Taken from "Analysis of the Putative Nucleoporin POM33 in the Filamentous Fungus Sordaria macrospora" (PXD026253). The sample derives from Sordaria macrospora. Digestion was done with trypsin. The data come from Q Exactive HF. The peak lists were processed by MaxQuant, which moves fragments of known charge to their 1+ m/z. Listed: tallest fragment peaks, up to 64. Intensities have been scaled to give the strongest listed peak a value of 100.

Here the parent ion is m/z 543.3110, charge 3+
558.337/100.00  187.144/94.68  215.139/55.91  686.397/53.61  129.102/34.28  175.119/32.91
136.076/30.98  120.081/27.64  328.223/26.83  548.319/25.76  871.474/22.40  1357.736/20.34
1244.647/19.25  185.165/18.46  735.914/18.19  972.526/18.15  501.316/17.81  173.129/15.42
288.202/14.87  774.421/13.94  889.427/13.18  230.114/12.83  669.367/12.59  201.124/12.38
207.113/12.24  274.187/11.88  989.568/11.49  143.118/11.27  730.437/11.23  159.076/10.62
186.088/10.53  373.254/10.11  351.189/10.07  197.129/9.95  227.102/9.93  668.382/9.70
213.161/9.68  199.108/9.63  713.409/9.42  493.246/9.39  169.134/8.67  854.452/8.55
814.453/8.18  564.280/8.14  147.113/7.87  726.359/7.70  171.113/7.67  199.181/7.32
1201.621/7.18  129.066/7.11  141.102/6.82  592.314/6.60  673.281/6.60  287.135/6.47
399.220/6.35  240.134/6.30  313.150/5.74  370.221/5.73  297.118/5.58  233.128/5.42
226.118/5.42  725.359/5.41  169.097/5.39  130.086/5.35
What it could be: {"TILVTGATGQQGGAVVR": "very strong"}
Elemental formula: C69H122N22O23
Theoretical neutral mass: 1626.9053 Da
Error: +3.6 ppm
Bonds covered: 11 of 16
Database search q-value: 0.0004
Protein: NmrA-like domain-containing protein (SMACR_05656, A0A8S8ZG92)
Protein positions: 5-21
Species: Sordaria macrospora
Precursor neutral mass: 1626.911 Da
Stretches of unproven order: T1-I2, T5-A7, G9-Q10, G13-A14
What each peak is: 129.066 = internal GA, 143.118 = internal AV-CO, 159.076 = internal TG, 171.113 = internal AV, 173.129 = internal VT-CO, 175.119 = y1+, 185.165 = internal LV-CO, 186.088 = internal GQ, 187.144 = a2+, 197.129 = b2-H2O+, 201.124 = internal VT, 213.161 = internal LV, 215.139 = b2+, 230.114 = internal TGA, 274.187 = y2+, 287.135 = internal TGQ, 328.223 = b3+, 373.254 = y3+, 399.220 = y8-NH3++, 501.316 = y5+, 558.337 = y6+, 592.314 = y13-H2O++, 669.367 = y7-NH3+, 686.397 = y7+, 854.452 = y9-NH3+, 871.474 = y9+, 972.526 = y10+, 1201.621 = y13+